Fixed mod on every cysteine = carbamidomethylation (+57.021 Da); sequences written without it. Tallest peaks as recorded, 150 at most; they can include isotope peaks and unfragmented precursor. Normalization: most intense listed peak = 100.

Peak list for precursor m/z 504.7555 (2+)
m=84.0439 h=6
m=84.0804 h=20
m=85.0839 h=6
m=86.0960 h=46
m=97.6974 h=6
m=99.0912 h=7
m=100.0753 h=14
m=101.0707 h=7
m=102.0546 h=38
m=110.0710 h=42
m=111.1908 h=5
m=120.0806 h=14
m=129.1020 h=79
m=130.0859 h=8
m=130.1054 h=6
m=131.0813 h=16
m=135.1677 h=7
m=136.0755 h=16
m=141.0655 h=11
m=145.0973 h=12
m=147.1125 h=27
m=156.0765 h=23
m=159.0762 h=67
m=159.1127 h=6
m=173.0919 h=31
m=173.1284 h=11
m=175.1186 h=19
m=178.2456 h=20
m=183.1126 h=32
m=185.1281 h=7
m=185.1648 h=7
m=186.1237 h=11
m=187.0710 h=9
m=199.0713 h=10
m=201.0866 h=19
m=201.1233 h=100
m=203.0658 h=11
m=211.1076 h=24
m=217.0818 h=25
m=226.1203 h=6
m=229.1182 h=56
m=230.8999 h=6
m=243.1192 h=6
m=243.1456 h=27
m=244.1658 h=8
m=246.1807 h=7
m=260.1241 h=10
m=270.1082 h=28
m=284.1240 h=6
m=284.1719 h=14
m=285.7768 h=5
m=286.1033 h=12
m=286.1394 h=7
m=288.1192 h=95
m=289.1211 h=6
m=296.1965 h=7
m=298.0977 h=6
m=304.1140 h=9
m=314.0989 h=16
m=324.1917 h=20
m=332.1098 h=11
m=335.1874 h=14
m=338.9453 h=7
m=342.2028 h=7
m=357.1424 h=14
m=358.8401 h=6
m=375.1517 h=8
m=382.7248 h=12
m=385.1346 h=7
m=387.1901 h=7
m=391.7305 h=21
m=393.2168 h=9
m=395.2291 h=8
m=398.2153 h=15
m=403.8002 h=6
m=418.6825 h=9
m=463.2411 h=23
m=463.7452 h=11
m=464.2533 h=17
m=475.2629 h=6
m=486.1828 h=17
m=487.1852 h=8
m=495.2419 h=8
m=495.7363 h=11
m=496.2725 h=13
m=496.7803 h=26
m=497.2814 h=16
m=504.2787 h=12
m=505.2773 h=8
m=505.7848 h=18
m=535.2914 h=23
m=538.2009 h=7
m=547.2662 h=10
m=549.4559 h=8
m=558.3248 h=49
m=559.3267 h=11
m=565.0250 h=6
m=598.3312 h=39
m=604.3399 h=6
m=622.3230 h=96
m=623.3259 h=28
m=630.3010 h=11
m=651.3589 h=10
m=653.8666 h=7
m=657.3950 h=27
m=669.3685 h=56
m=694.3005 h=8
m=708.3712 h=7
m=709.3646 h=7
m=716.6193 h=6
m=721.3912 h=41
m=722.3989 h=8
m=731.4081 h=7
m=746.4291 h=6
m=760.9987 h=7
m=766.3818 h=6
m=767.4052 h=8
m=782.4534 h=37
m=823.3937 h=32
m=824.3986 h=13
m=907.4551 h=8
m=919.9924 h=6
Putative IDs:
  TGEVSAAM[+15.9949]VK [99%]
Elemental formula: C41H73N11O16S
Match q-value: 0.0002
Stretches of unproven order: none
Fragment assignments: 622.32: y_6; 288.12: b_3; 129.10: y_1-H2O; 159.08: b_2; 558.32: y_6-CH4SO; 721.39: y_7; 102.05: Imm-E; 623.33: y_6 M+1; 270.11: b_3-H2O; 147.11: y_1; 657.40: y_7-CH4SO; 535.29: y_5; 84.08: Imm-K-NH3; 464.25: y_4; 131.08: a_2; 559.33: y_6-CH4SO M+1; 141.07: b_2-H2O; 260.12: a_3; 393.22: y_3; 130.09: y_1-NH3; 907.46: y_9; 722.40: y_7 M+1; 286.14: internal-GEV; 387.19: b_4; 246.18: y_2; 130.11: y_1-H2O M+1; 289.12: b_3 M+1; 84.04: Imm-E-H2O

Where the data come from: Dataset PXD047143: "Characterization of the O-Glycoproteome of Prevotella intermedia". The sample was obtained from Prevotella intermedia ATCC 25611 = DSM 20706. Sample conditions: strain: ATCC 25611. Protein cleavage by trypsin. Instrument: Orbitrap Fusion Lumos; fragmentation: HCD.